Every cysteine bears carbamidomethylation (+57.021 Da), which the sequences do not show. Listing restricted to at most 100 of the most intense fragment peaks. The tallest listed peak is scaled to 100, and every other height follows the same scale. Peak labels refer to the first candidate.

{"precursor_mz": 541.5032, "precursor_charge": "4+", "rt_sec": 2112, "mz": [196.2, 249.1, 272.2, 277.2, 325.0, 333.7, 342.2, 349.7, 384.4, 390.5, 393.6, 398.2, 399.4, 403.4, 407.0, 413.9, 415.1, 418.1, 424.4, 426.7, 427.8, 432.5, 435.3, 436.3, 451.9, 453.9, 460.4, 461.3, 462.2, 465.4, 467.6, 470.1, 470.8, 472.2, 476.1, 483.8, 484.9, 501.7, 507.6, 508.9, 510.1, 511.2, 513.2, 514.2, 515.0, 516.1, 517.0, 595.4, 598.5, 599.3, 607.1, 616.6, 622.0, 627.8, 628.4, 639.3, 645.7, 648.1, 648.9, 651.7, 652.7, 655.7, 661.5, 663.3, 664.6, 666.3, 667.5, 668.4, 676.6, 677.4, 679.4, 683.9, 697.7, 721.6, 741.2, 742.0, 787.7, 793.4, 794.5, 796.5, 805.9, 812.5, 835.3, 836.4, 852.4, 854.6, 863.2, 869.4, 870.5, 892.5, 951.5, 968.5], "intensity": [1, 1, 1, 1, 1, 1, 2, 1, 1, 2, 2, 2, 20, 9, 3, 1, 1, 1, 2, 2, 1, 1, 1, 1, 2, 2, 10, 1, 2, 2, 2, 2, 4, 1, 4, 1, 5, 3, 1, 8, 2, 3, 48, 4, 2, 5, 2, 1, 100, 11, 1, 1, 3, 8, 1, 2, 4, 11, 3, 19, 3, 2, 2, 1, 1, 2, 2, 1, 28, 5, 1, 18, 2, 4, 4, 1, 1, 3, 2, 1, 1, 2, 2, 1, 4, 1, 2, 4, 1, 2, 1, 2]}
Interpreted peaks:
y6++: 403.4
y7++: 460.4
y9++: 598.5
y9+++: 399.4
y10++: 648.1
y11++: 676.6
y15+++: 627.8
y16+++: 651.7
y17+++: 683.9
b8: 869.4
b9++: 484.9
b6-NH3: 666.3
b8-NH3: 852.4
b8 iso1: 870.5
Interpretation: NPARDEEGVFENNRVTCR
Certainty: near certain
Next best: none close
Formula: C87H139N31O32S; Precursor mass error: -4.0 ppm; Bonds covered: 8 of 17; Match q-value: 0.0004; Observed mass: 2161.984 Da; Residues the ladder does not order: R4-E7, F10-E11, N13-R18

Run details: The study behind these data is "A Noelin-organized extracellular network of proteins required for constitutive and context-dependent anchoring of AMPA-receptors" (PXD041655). Organisms in this study: Mus musculus and Rattus norvegicus. Experimental condition: method: Orbitrap Elite, nanoLC-MS/MS, CID top-10, positive; genotype: wild type; treatment: affinity purification with anti-GluA1-4 antibody mix. Digest: trypsin. Acquired with CID fragmentation. Expect fragment mass errors of up to 0.5 m/z.